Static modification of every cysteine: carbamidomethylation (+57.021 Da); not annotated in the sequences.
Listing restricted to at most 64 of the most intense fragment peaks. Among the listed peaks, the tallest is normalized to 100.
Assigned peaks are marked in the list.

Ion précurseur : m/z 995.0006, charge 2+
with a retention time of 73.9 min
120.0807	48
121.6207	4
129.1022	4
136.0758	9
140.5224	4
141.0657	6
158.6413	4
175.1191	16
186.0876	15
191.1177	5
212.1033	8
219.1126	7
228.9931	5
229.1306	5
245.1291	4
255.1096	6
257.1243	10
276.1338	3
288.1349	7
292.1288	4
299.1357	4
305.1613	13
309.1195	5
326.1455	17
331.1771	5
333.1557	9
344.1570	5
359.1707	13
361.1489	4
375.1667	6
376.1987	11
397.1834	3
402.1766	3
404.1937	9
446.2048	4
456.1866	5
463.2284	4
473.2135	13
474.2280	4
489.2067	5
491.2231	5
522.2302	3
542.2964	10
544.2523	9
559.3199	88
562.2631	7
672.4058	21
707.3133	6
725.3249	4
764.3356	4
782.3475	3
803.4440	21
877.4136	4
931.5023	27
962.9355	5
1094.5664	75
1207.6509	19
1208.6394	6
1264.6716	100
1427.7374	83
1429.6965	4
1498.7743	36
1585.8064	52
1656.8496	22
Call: no confident match
Observed mass: 1987.987 Da

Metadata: Sample details: organism: Metallosphaera javensis; material: whole cells; treatment: none (host monoculture). Proteins were cut into peptides with trypsin. Fragmentation by HCD; spectra measured on Orbitrap Exploris 480.